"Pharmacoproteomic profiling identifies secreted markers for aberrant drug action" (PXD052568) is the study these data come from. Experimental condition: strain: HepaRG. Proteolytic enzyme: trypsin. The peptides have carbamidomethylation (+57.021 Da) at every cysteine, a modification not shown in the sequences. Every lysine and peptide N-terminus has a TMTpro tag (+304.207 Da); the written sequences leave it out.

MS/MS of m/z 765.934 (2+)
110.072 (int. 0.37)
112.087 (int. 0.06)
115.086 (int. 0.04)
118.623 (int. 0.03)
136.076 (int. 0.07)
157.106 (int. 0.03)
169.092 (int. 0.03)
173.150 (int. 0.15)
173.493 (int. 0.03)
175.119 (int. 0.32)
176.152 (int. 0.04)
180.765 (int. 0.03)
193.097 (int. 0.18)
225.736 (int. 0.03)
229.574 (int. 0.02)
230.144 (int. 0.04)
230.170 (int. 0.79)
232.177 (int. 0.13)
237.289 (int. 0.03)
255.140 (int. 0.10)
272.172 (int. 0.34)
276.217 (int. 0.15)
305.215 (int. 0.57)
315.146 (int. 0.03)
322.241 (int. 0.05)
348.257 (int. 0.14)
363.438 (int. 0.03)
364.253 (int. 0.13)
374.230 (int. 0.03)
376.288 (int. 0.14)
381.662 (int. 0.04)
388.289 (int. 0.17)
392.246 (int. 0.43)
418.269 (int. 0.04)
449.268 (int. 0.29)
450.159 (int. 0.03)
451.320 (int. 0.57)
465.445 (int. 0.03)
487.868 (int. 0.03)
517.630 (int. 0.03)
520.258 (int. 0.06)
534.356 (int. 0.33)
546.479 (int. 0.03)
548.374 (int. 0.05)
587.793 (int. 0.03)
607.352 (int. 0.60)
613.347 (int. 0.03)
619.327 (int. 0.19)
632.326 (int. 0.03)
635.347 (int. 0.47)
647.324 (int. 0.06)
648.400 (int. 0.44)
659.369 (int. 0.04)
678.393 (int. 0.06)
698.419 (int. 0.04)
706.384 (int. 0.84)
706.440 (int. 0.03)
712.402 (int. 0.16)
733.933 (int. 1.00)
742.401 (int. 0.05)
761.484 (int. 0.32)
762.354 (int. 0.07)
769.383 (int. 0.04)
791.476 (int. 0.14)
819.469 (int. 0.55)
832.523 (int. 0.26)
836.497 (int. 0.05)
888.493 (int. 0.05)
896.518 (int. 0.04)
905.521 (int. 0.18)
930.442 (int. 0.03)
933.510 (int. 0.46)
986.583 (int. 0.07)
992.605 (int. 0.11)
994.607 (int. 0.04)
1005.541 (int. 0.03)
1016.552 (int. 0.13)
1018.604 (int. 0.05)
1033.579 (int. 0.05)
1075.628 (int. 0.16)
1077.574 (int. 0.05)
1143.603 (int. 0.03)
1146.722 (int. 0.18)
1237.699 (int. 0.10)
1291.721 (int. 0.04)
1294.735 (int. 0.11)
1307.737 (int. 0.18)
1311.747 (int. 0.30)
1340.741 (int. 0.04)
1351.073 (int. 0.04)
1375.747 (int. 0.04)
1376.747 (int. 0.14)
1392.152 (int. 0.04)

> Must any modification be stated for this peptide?
Yes. Modification list: oxidation on M7.

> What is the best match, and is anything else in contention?
SGWALNM[+15.9949]K 99%

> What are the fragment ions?
451.320 y1; 712.402 y3; 896.518 y5; 392.246 b1; 449.268 b2; 635.347 b3; 706.384 b4; 819.469 b5; 933.510 b6; 534.356 y2-64; 648.400 y3-64; 761.484 y4-64; 832.523 y5-64; 1018.604 y6-64; 1075.628 y7-64; 1016.552 b7-64; 364.253 a1; 607.352 a3; 678.393 a4; 791.476 a5; 905.521 a6; 733.933 precursor-64(2+); 315.146 int. GWA; 305.215 cleaved tag